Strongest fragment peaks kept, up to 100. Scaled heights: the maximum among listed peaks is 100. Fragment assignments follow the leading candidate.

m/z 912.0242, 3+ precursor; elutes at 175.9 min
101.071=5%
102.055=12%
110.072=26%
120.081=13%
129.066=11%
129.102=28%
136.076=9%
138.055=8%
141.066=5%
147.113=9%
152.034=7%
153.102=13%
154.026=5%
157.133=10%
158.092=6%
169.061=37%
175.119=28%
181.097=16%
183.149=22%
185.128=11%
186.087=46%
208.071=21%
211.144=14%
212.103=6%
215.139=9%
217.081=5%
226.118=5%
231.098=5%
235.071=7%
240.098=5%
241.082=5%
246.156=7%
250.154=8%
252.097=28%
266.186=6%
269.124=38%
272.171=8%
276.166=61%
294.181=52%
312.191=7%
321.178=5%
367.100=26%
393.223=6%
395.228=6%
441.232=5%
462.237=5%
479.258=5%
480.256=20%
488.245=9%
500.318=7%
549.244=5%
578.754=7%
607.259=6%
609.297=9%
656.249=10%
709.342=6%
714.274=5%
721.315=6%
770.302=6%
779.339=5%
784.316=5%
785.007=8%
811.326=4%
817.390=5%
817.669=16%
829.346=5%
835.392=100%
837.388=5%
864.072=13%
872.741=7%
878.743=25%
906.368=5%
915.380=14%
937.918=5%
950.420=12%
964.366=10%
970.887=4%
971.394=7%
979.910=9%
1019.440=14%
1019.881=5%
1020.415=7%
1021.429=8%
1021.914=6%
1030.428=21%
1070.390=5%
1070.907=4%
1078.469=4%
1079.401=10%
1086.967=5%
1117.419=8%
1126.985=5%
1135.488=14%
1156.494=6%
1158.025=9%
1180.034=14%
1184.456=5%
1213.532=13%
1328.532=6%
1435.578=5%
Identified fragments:
101.071  imm Q
102.055  imm E
110.072  imm H
120.081  imm F
158.092  a2
169.061  b2-NH3
175.119  y1
183.149  int(PL-CO)
186.087  b2
211.144  int(PL)
215.139  int(LT)
217.081  int(SE)
231.098  int(TE)
246.156  y2
269.124  b3-H3PO4
294.181  int(PLT-H2O)
312.191  int(PLT)
367.100  b3
393.223  y3
441.232  int(PLTE)
479.258  b5-H3PO4
480.256  y4
578.754  y10-H3PO4^2+
607.259  y11-H3PO4^2+
609.297  y5
656.249  y11^2+
709.342  b7-H3PO4
721.315  y6-NH3
770.302  y13^2+
817.390  y7-H2O
835.392  y7
915.380  y17-H3PO4^2+
950.420  y8
964.366  y17^2+
979.910  y18-H3PO4^2+
1019.440  y9-H3PO4
1019.881  y18-H2O^2+
1030.428  y19-H3PO4^2+
1070.907  y19-NH3^2+
1079.401  y19^2+
1086.967  y20-H3PO4^2+
1117.419  y9
1135.488  y21-H3PO4^2+
1156.494  y10-H3PO4
1213.532  y11-H3PO4
1328.532  y12-H3PO4
Peptide matches:
#1 GQT(+79.97)PLTEGSEDLDGHS(+79.97)DPEESFAR | high
Chemical formula: C106H162N30O51P2; Precursor error: +1.0 ppm; Intensity explained: 58%; Observed mass: 2733.051 Da

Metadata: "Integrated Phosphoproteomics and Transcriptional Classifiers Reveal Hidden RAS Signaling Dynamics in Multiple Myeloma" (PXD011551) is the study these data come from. Source species: Homo sapiens. The protease used was trypsin. Fragmentation by HCD; spectra measured on Q Exactive Plus.